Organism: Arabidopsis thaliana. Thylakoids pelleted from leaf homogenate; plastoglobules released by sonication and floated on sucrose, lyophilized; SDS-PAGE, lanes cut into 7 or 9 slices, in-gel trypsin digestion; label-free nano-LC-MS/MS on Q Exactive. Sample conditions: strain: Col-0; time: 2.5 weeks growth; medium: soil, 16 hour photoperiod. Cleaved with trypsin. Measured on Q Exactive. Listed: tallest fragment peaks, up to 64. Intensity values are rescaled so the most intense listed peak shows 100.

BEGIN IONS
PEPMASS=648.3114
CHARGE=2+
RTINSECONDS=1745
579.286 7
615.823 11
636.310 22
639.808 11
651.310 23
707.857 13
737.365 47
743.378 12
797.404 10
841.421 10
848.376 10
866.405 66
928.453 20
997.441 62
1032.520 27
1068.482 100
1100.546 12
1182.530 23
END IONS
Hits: {"INAMETGQFER": 0.99}
Modifications: none
Chemical formula: C54H86N16O19S
Calculated mass: 1294.5976 Da
Precursor error: +8.2 ppm
Share of listed intensity explained: 69%
Cleavages seen: 7 of 10
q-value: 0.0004
Observed mass: 1294.608 Da
Residues the ladder does not order: Q8-R11
Fragment matches: 579.286 y4; 636.310 y5; 737.365 y6; 848.376 y7-H2O; 866.405 y7; 997.441 y8; 1068.482 y9; 1182.530 y10